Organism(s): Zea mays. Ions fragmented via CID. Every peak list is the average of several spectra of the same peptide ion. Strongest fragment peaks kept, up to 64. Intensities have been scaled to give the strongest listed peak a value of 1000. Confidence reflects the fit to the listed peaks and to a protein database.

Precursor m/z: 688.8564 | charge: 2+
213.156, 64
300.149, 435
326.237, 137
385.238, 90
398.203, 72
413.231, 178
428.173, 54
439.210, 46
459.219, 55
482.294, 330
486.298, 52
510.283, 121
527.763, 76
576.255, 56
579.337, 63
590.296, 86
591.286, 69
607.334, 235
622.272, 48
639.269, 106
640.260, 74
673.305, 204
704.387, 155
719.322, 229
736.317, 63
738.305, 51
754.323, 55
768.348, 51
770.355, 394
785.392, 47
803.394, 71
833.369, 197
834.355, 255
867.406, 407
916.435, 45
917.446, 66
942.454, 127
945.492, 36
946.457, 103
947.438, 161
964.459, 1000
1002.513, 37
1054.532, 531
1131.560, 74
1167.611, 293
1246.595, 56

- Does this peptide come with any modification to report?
  None.

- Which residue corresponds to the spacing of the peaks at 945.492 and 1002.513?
  The two peaks differ by 57.021; this matches glycine (G), residue mass 57.021.

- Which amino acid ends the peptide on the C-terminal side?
  The residue is leucine or isoleucine (L/I).

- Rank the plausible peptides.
  VAELPPPPSGGENI
ID confidence: near certain

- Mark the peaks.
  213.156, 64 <?>
300.149, 435 <b3>
326.237, 137 <?>
385.238, 90 <a4>
398.203, 72 <?>
413.231, 178 <b4>
428.173, 54 <internal-PSGGE>
439.210, 46 <?>
459.219, 55 <?>
482.294, 330 <a5>
486.298, 52 <?>
510.283, 121 <b5>
527.763, 76 <?>
576.255, 56 <y6>
579.337, 63 <a6>
590.296, 86 <?>
591.286, 69 <?>
607.334, 235 <b6>
622.272, 48 <?>
639.269, 106 <?>
640.260, 74 <?>
673.305, 204 <y7>
704.387, 155 <b7>
719.322, 229 <?>
736.317, 63 <?>
738.305, 51 <?>
754.323, 55 <?>
768.348, 51 <?>
770.355, 394 <y8>
785.392, 47 <?>
803.394, 71 <?>
833.369, 197 <?>
834.355, 255 <?>
867.406, 407 <y9>
916.435, 45 <?>
917.446, 66 <?>
942.454, 127 <?>
945.492, 36 <b10>
946.457, 103 <y10-H2O>
947.438, 161 <y10-NH3>
964.459, 1000 <y10>
1002.513, 37 <b11>
1054.532, 531 <?>
1131.560, 74 <b12>
1167.611, 293 <?>
1246.595, 56 <?>

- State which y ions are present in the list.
  y6, y7, y8, y9 and y10.